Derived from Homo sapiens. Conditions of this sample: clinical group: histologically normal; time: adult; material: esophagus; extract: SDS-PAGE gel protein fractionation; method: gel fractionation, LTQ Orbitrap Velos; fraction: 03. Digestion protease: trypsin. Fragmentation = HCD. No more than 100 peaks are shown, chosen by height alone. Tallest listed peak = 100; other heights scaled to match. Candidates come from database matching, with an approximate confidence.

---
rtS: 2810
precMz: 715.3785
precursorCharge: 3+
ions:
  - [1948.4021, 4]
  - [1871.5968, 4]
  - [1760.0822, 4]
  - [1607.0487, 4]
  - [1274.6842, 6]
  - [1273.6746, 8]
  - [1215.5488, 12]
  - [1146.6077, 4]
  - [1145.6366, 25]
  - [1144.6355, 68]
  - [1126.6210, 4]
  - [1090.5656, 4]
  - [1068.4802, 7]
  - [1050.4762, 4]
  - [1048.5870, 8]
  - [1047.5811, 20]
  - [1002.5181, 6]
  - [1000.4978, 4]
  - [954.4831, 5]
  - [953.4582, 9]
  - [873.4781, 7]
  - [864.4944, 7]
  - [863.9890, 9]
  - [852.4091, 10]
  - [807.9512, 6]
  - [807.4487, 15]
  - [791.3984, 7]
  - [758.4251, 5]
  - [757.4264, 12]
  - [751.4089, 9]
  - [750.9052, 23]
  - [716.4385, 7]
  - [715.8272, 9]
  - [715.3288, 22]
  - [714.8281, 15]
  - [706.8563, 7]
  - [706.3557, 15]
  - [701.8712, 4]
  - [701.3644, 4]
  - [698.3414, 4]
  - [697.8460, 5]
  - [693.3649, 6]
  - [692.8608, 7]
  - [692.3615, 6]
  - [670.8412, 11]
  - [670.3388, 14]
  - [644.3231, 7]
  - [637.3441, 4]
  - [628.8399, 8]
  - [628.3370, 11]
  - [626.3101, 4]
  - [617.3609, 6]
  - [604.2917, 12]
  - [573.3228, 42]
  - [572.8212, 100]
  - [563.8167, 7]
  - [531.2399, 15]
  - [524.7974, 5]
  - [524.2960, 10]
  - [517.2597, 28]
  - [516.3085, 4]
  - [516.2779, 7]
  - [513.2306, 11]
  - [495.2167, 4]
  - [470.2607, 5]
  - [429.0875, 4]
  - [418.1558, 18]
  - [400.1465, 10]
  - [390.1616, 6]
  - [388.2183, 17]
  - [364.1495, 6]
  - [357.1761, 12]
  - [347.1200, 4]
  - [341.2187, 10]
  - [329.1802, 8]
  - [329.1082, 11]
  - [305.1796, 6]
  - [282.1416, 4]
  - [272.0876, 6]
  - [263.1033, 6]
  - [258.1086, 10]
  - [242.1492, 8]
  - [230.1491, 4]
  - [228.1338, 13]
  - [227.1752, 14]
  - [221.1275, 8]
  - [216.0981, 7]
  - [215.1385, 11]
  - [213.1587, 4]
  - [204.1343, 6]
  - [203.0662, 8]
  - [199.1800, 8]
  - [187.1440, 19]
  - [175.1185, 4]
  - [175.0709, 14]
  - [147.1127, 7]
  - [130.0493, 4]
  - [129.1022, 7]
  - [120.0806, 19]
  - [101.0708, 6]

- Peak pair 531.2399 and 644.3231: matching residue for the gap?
  For a gap of 113.0832, the match is leucine or isoleucine (L/I), with residue mass 113.0841.

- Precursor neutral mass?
  Multiplying (m/z − 1.00728) by 3 gives a neutral mass of 2143.114 Da.

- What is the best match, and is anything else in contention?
  1. DSSGALIVQEPPSFVTKPGSK (firm, 99%)

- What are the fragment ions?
  y11(2+) = 572.8212, y11 = 1144.6355, y11(2+) 13C = 573.3228, y11 13C = 1145.6366, y14(2+) = 750.9052, y10 = 1047.5811, F immonium = 120.0806, b5 = 418.1558, y4 = 388.2183, b6 = 531.2399, y15(2+) = 807.4487, int(LI) = 227.1752, a2 = 175.0709, int(VQ) = 228.1338, int(VQE) = 357.1761, b4-H2O = 329.1082, y12-H2O(2+) = 628.3370, b6-H2O = 513.2306, int(QE) = 258.1086, int(IVQ) = 341.2187, b5-H2O = 400.1465, y10(2+) = 524.2960, y16(2+) = 863.9890, y14(2+) 13C = 751.4089, int(SGAL) = 329.1802, y12 = 1273.6746, int(GAL) = 242.1492, int(LI-CO) = 199.1800, b2 = 203.0662, y12-H2O(2+) 13C = 628.8399, y10 13C = 1048.5870, y11-H2O(2+) = 563.8167, int(SGA) = 216.0981, b7 = 644.3231, y13-NH3(2+) = 692.8608, y1 = 147.1127, y16(2+) 13C = 864.4944, y1-H2O = 129.1022, y6 = 617.3609, y15(2+) 13C = 807.9512, y13-H2O(2+) = 692.3615, b3-H2O = 272.0876, y12 13C = 1274.6842, Q immonium = 101.0708, a5 = 390.1616, y13-NH3(2+) 13C = 693.3649, int(IVQE) = 470.2607, y10(2+) 13C = 524.7974, int(TK) = 230.1491, y13(2+) 13C = 701.8712, int(IV) = 213.1587, y12(2+) = 637.3441, b4 = 347.1200, y11-H2O = 1126.6210, b10 = 1000.4978, b7-H2O = 626.3101, y5 = 516.3085, y13(2+) = 701.3644

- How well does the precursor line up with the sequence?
  Compared with the calculated m/z (715.3793), the error amounts to -1.1 ppm.